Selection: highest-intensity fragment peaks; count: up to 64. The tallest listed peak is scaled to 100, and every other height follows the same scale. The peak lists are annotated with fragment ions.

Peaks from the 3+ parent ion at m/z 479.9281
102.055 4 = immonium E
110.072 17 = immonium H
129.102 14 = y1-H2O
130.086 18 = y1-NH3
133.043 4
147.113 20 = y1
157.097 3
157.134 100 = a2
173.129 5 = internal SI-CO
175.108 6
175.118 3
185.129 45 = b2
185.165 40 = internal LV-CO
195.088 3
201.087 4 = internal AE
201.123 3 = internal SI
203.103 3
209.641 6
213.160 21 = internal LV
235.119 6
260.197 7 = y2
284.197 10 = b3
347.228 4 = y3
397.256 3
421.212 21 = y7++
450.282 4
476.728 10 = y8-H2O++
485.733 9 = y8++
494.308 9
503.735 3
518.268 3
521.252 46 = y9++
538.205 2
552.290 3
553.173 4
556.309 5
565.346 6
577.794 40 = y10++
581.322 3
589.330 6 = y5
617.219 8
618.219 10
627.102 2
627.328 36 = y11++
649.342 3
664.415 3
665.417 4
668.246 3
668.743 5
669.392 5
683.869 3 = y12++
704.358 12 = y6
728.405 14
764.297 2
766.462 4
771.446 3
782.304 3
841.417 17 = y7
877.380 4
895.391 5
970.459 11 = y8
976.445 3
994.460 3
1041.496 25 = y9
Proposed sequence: ALVIAEHDNQSIK
Conf.: 0.99
Next best: none close
Modified residues: none; Chemical formula: C62H104N18O21; Monoisotopic mass: 1436.7623 Da; Error: +0.1 ppm; Explained intensity: 77%; Organism: Cupriavidus necator; Precursor neutral mass: 1436.762 Da; Termini: one end was not made by the enzyme

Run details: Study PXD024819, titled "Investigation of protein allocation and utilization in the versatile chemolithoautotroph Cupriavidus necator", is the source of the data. Organism of origin: Cupriavidus necator H16. Recorded for this sample: strain: H16 (DSM 428); genome: GCA_000009285.2; material: whole cells; setting: chemostat steady state; medium: minimal medium, ammonium limitation (fructose carbon source); dilution rate: 0.20 per hour. The protease used was trypsin. The measurements used Q Exactive HF as the mass spectrometer and HCD for fragmentation.